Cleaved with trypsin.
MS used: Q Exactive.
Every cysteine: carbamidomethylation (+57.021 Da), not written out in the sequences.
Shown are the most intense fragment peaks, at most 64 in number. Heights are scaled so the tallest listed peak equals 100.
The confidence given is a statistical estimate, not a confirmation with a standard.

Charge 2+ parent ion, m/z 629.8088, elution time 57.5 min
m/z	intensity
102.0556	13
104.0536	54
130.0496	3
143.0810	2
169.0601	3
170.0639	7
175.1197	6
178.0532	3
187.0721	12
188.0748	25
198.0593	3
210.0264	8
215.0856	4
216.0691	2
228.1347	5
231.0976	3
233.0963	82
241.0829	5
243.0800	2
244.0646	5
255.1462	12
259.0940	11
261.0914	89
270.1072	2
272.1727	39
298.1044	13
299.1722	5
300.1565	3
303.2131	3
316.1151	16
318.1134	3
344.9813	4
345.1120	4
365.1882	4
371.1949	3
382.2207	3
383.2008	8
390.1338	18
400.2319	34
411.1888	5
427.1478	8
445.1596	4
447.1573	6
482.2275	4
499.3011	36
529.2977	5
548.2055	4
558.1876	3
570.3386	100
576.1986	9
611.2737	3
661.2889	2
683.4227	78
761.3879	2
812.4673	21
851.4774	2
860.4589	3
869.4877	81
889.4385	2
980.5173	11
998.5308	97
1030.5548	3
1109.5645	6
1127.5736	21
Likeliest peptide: MEEGEIAVQPR, 99%
Calculated monoisotopic mass: 1257.6023 Da | Cleavages seen: 10 of 10 | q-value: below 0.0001 | Observed mass: 1257.603 Da | Stretches of unproven order: none
Marked peaks: 102.0556 [Imm-E] | 104.0536 [Imm-M] | 169.0601 [int. EG-H2O] | 175.1197 [y1] | 187.0721 [int. EG] | 228.1347 [int. VQ] | 231.0976 [int. EE-CO] | 233.0963 [a2] | 241.0829 [int. EE-H2O] | 243.0800 [b2-H2O] | 255.1462 [y2-NH3] | 259.0940 [int. EE] | 261.0914 [b2] | 272.1727 [y2] | 298.1044 [int. EEG-H2O] | 299.1722 [int. AVQ] | 300.1565 [int. GEI] | 316.1151 [int. EEG] | 371.1949 [int. GEIA] | 382.2207 [y3-H2O] | 383.2008 [y3-NH3] | 390.1338 [b3] | 400.2319 [y3] | 445.1596 [int. EEGE] | 447.1573 [b4] | 499.3011 [y4] | 548.2055 [a5] | 558.1876 [b5-H2O] | 570.3386 [y5] | 576.1986 [b5] | 683.4227 [y6] | 812.4673 [y7] | 851.4774 [y8-H2O] | 869.4877 [y8] | 980.5173 [y9-H2O] | 998.5308 [y9] | 1109.5645 [y10-H2O] | 1127.5736 [y10]